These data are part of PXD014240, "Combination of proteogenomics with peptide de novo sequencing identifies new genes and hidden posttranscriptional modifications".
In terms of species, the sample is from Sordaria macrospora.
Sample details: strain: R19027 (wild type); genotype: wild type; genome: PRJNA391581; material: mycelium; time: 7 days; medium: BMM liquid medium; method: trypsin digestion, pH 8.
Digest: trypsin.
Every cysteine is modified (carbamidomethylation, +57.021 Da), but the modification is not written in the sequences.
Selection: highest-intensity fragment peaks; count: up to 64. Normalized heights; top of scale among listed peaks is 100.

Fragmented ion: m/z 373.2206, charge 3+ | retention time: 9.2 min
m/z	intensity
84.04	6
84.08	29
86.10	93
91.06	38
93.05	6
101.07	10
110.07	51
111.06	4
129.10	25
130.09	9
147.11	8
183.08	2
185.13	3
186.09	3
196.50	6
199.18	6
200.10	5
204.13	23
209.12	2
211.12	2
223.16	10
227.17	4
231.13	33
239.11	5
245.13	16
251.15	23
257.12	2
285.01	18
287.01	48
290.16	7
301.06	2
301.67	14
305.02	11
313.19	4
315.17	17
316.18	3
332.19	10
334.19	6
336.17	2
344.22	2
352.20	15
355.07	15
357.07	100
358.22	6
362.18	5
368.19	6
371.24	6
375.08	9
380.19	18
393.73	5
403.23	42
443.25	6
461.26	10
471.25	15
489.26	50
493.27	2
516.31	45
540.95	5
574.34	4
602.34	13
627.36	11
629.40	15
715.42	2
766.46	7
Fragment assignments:
147.11 → y1
204.13 → y2
332.19 → y3
403.23 → y4
516.31 → y5
629.40 → y6
766.46 → y7
251.15 → b2
352.20 → b3
489.26 → b4
245.13 → b4++
602.34 → b5
301.67 → b5++
715.42 → b6
358.22 → b6++
393.73 → b7++
129.10 → y1-H2O
130.09 → y1-NH3
315.17 → y3-NH3
334.19 → b3-H2O
471.25 → b4-H2O
223.16 → a2
461.26 → a4
574.34 → a5
185.13 → int(LA)
186.09 → int(QG)
199.18 → int(LL-CO)
200.10 → int(AQ)
211.12 → int(TH-CO)
227.17 → int(LL)
239.11 → int(TH)
257.12 → int(AQG)
313.19 → int(LAQ)
84.04 → Q-NH3 immonium
84.08 → K-NH3 immonium
86.10 → L/I immonium
101.07 → Q immonium
110.07 → H immonium
Match: HLTHLLAQGK
Confidence: 99%
Runners-up: none found
Elemental formula: C50H84N16O13 | Matched intensity: 62% | Bonds covered: 8 of 9 | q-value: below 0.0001 | Source protein: Uncharacterized protein (SMACR_03273, A0A8S9A4T7) | Location: 517-526 | Species: Sordaria macrospora | Precursor neutral mass: 1116.640 Da